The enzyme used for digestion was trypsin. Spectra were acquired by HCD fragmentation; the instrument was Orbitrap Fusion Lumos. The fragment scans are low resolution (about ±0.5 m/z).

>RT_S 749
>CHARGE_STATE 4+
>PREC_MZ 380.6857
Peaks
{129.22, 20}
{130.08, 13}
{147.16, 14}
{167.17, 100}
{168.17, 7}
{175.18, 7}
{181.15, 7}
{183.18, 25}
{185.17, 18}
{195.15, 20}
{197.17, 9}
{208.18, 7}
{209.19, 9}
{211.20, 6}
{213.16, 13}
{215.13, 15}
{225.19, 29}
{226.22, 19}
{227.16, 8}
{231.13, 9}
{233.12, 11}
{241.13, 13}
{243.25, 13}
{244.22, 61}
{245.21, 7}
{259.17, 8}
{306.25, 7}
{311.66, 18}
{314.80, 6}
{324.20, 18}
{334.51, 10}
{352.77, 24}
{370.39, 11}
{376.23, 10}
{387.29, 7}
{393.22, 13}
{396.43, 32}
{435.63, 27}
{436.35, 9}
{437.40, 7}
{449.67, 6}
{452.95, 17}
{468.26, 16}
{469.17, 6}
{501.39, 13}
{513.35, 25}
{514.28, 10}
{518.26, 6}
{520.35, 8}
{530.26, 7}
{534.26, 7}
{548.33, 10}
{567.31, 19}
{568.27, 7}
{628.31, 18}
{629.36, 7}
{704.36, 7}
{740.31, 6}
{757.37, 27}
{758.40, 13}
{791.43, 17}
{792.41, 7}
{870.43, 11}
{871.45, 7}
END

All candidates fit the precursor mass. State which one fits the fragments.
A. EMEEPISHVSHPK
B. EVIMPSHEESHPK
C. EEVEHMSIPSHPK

EMEEPISHVSHPK, listed as A.

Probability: 0.99
Interpreted peaks: {"147.16": "y(1)", "244.22": "y(2)", "468.26": "y(4)", "567.31": "y(5)", "704.36": "y(6)", "352.77": "y(6)^2", "791.43": "y(7)", "396.43": "y(7)^2", "452.95": "y(8)^2", "501.39": "y(9)^2", "387.29": "y(7)-H2O^2", "233.12": "a(2)", "376.23": "parent-H2O^4", "469.17": "y(4) M+1", "568.27": "y(5) M+1", "792.41": "y(7) M+1"}